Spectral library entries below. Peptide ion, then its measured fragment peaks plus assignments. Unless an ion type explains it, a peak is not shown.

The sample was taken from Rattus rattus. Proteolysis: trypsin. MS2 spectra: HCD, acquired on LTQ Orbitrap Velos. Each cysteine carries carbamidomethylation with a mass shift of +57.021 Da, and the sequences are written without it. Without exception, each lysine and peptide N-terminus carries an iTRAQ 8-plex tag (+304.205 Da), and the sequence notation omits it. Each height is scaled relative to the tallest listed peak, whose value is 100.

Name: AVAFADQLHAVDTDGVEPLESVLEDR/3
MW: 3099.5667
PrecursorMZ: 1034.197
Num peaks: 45
110.07 100 imm. H
175.12 29 y1+
181.11 7 int(HA-CO)
209.10 18 int(HA)
223.16 4 int(LH-CO)
244.09 6 int(DQ)
251.15 4 int(LH)
290.14 14 y2+
305.21 6 whole tag
308.17 4 int(HAV)
315.13 4 int(ADQ)
322.19 4 int(LHA)
334.14 5 int(FAD)
340.19 5 int(EPL)
348.25 5 a1+
376.25 65 b1+
405.18 3 int(AFAD)
419.19 5 y3+
423.20 9 int(HAVD)
447.32 7 a2+
475.32 39 b2+
532.27 9 y4+
546.35 41 b3+
629.35 56 b9++
631.34 4 y5+
664.87 35 b10++
693.42 25 b4+
714.40 11 b11++
718.37 19 y6+
764.46 19 b5+
771.91 14 b12++
847.41 7 y7+
879.49 33 b6+
879.95 5 b14++
908.46 10 b15++
979.55 5 a7+
980.54 5 a7+ isotope
1007.54 52 b7+
1022.52 4 b17++
1057.55 43 y9+
1092.64 5 a8+
1120.63 51 b8+
1168.59 4 y10-H2O+
1186.60 12 y10+
1342.68 8 y12+
P(correct): 99%

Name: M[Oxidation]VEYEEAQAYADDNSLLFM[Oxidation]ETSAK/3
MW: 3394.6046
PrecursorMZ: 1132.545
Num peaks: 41
101.07 7 imm. Q
102.06 9 imm. E
136.08 51 imm. Y
200.10 26 int(AQ)
202.08 10 int(NS)
207.11 16 int(AY-CO)
235.11 18 int(AY)
259.09 11 int(EE)
277.09 18 int(M[Oxidation]E)
293.11 10 int(EY)
295.11 14 int(FM[Oxidation])
299.10 13 int(DNS-H2O)
305.21 14 whole tag
317.11 10 int(DNS)
329.15 8 int(EAQ)
350.14 9 int(YAD)
422.16 11 int(EYE)
424.15 10 int(FM[Oxidation]E)
432.14 10 int(DDNS)
451.32 100 y1+
452.25 50 b1+
465.16 10 int(YADD)
522.35 47 y2+
609.39 54 y3+
616.36 15 b3-CH4SO+
680.36 60 b3+
710.43 49 y4+
779.42 8 b4-CH4SO+
821.47 12 y5-H2O+
839.48 37 y5+
843.42 36 b4+
908.47 12 b5-CH4SO+
922.52 26 y6-CH4SO+
972.47 41 b5+
986.51 22 y6+
1037.51 11 b6-CH4SO+
1069.58 47 y7-CH4SO+
1101.51 35 b6+
1108.55 9 b7-CH4SO+
1172.55 19 b7+
1182.67 10 y8-CH4SO+
P(correct): 99%

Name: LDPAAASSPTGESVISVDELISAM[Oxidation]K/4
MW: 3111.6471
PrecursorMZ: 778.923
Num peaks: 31
159.11 7 int(SV-CO)
187.11 8 int(SV)
201.12 8 int(IS)
245.08 25 int(DE)
299.68 12 y2++
302.13 18 int(SVD)
305.21 10 whole tag
335.20 7 y3++
358.16 7 int(DEL)
378.71 10 y4++
385.17 12 int(PTGE)
418.29 18 b1+
431.18 11 int(SVDE)
435.26 8 y5++
451.32 65 y1+
533.32 69 b2+
598.35 43 y2+
605.39 17 y3-CH4SO+
669.39 35 y3+
692.43 37 y4-CH4SO+
701.41 31 b4+
756.42 100 y4+
772.45 39 b5+
805.51 13 y5-CH4SO+
843.49 50 b6+
869.51 33 y5+
912.51 7 b7-H2O+
930.52 9 b7+
999.54 9 b8-H2O+
1017.55 18 b8+
1048.55 9 y17++
P(correct): 90%

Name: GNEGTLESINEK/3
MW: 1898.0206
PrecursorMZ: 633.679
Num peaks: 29
102.05 28 imm. E
187.14 8 int(TL-CO)
199.07 15 int(ES-H2O)
215.14 10 int(TL)
216.10 8 int(NE-CO)
217.08 7 int(ES)
226.08 10 int(NE-H2O)
243.13 15 int(LE)
244.09 8 int(NE)
305.21 22 whole tag
362.23 30 b1+
448.28 7 a2+
451.31 63 y1+
476.27 61 b2+
562.35 12 y2-H2O+
577.32 19 a3+
580.36 19 y2+
605.32 50 b3+
662.34 62 b4+
677.37 15 y3-NH3+
694.40 40 y3+
735.39 28 a5+
745.37 100 b5-H2O+
763.39 88 b5+
848.48 11 a6+
858.46 9 b6-H2O+
876.47 26 b6+
1005.51 16 b7+
1074.53 21 b8-H2O+
P(correct): 99%